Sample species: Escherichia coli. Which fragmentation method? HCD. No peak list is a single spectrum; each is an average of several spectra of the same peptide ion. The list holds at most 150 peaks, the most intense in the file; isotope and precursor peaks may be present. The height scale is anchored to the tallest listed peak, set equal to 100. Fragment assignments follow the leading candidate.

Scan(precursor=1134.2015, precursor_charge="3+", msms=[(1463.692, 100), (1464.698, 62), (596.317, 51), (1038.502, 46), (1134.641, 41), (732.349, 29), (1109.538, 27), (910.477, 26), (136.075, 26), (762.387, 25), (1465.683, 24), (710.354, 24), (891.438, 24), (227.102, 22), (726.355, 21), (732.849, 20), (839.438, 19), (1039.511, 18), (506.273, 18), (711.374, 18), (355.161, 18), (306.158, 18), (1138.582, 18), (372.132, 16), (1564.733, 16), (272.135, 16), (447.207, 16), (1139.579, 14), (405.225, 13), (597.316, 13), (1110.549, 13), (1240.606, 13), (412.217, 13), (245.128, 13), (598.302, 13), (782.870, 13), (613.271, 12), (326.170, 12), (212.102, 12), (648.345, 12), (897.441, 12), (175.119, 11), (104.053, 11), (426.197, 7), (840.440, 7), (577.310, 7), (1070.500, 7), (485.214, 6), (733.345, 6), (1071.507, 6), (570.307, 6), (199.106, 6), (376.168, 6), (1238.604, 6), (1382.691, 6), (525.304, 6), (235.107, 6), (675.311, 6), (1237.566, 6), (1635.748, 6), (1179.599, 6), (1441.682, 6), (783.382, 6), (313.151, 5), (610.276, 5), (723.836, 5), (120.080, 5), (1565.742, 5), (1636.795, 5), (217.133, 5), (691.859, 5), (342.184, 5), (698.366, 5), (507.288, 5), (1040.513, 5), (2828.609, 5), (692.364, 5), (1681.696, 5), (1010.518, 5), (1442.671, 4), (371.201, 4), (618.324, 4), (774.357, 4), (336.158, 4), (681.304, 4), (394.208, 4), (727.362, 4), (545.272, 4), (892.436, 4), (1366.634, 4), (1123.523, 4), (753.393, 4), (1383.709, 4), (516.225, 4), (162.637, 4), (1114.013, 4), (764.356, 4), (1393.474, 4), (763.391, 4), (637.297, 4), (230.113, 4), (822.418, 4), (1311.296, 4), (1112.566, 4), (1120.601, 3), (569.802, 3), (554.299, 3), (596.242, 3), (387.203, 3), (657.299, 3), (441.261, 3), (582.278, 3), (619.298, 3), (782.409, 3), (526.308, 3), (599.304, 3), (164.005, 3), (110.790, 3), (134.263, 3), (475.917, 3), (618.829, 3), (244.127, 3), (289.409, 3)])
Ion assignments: 104.053 Imm-M; 120.080 Imm-F; 136.075 Imm-Y; 175.119 y1; 199.106 a2; 212.102 int(PN); 227.102 b2; 235.107 int(AY); 244.127 int(AAT); 245.128 y4-NH3++; 306.158 y2; 313.151 a3; 326.170 int(DLP); 336.158 int(YAT); 355.161 int(PEQ); 405.225 y3; 426.197 int(PEQA); 506.273 y4; 577.310 y5; 619.298 y11++; 648.345 y6; 675.311 y12-NH3++; 723.836 y13-NH3++; 732.349 y13++; 732.849 y13++ isotope; 733.345 y13++ 2nd isotope; 762.387 y7; 763.391 y7 isotope; 774.357 y14-NH3++; 782.870 y14++; 783.382 y14++ isotope; 891.438 y8; 892.436 y8 isotope; 1038.502 y9; 1039.511 y9 isotope; 1040.513 y9 2nd isotope; 1109.538 y10; 1110.549 y10 isotope; 1123.523 b10-NH3; 1366.634 y12; 1441.682 y26-NH3++; 1463.692 y13; 1464.698 y13 isotope; 1465.683 y13 2nd isotope; 1564.733 y14; 1565.742 y14 isotope; 1635.748 y15
Shortlist:
* [Carboxymethyl]-APNC[Carboxymethyl]LLLADLPFM[Oxidation]AYATPEQAFENAATVMR: strong
PTMs: carboxymethylation on the N-terminus, carboxymethylation on C4 and oxidation on M13
Calculated monoisotopic mass: 3399.5825 Da
Backbone bonds with an ion: 16 of 29
Protein's organism: Escherichia coli